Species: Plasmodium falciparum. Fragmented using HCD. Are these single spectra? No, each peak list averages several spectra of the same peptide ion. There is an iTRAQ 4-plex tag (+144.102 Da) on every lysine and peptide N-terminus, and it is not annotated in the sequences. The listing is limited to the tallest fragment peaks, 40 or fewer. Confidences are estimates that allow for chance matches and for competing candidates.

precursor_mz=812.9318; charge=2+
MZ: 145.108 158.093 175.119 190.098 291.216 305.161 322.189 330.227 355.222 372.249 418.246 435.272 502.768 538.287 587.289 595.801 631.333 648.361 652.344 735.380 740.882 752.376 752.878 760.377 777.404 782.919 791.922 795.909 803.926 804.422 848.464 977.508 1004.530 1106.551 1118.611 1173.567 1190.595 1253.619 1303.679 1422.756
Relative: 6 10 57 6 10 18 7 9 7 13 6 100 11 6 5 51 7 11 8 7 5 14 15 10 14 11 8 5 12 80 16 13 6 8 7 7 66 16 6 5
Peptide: ARFEELNADLFR (confidence 99%)
Intensity explained: 86% | Bond coverage: 10 of 11
Peaks accounted for: {"175.119": "y1 +R", "322.189": "y2 +F", "435.272": "y3 +L", "735.380": "y6 +NAD", "848.464": "y7 +L", "977.508": "y8 +E", "1106.551": "y9 +E", "1253.619": "y10 +F", "372.249": "b2 +AR", "648.361": "b4 +FE", "777.404": "b5 +E", "1004.530": "b7 +LN", "502.768": "b7++", "538.287": "b8++ +A", "1190.595": "b9 +D", "595.801": "b9++", "1303.679": "b10 +L", "652.344": "b10++", "158.093": "y1-NH3", "305.161": "y2-NH3", "418.246": "y3-NH3", "355.222": "b2-NH3", "631.333": "b4-NH3", "760.377": "b5-NH3", "1173.567": "b9-NH3", "587.289": "b9-NH3++", "803.926": "parent-H2O++", "804.422": "parent-NH3++", "145.108": "whole tag"}